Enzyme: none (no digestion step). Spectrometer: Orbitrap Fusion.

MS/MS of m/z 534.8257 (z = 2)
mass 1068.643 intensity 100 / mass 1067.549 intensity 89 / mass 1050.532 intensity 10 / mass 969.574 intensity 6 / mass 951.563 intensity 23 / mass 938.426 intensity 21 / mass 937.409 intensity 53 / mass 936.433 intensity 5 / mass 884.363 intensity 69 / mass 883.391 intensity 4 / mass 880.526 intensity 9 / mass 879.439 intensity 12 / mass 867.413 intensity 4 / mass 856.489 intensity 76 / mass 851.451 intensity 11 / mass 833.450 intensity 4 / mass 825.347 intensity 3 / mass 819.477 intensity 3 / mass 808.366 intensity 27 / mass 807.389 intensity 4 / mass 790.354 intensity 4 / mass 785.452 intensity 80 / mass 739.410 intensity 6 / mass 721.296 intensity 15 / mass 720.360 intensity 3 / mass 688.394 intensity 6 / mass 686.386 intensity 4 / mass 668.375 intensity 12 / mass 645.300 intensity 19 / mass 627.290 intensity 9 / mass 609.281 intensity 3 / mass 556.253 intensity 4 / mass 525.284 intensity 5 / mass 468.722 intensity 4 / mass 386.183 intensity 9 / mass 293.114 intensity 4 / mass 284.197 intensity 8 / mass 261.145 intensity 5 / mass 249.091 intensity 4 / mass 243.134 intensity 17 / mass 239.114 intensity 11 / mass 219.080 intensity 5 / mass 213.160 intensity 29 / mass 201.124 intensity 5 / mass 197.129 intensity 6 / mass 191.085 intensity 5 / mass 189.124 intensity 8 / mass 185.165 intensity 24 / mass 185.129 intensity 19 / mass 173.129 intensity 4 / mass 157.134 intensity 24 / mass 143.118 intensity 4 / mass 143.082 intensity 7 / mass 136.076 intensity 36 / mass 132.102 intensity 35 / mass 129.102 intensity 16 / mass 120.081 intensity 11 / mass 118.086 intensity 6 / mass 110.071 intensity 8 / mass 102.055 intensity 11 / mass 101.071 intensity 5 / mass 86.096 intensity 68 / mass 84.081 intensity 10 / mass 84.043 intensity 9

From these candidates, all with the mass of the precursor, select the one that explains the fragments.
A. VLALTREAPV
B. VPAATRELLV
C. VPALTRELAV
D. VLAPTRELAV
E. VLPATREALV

D.

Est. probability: 0.99
Ion assignments: imm. L/I (86.096) | imm. E (102.055) | y1 (118.086) | a2 (185.165) | y2 (189.124) | b2 (213.160) | b3 (284.197) | internal PTRELA (668.375) | y6 (688.394) | y7 (785.452) | y8 (856.489) | b8 (880.526) | b9 (951.563) | y9 (969.574) | precursor (1068.643)